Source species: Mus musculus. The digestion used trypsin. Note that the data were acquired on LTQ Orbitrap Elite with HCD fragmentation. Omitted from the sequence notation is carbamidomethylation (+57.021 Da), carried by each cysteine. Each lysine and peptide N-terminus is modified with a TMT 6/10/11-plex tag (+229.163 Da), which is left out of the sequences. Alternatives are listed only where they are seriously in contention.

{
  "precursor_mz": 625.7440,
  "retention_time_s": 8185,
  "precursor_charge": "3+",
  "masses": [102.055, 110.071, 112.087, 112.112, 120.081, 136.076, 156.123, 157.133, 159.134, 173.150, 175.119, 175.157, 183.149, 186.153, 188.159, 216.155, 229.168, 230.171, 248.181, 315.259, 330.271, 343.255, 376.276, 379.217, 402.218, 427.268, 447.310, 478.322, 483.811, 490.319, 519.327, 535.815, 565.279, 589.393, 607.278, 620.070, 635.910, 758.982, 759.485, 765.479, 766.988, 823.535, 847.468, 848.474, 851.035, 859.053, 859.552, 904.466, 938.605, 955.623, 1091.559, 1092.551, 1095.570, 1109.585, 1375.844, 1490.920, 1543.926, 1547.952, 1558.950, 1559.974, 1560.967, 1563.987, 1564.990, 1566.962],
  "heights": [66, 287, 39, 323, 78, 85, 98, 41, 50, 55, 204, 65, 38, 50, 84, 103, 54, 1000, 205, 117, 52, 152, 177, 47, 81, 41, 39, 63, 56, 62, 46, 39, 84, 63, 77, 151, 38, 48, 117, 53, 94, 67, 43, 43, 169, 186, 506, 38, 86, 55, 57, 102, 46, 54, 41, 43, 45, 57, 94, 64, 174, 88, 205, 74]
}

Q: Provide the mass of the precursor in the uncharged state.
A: Multiplying (m/z − 1.00728) by 3 gives a neutral mass of 1874.210 Da.

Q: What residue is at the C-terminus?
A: Lysine (K)

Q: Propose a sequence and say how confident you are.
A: LYGKPIRVNK
Chance of being right: 99%
Next best: -

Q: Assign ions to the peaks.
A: [(112.09, "imm R-NH3"), (136.08, "imm Y"), (230.17, "cleaved tag"), (315.26, "a1"), (343.26, "b1"), (376.28, "y1"), (490.32, "y2"), (589.39, "y3"), (620.07, "parent-NH3³⁺"), (766.99, "y9²⁺"), (938.61, "y6-NH3"), (955.62, "y6")]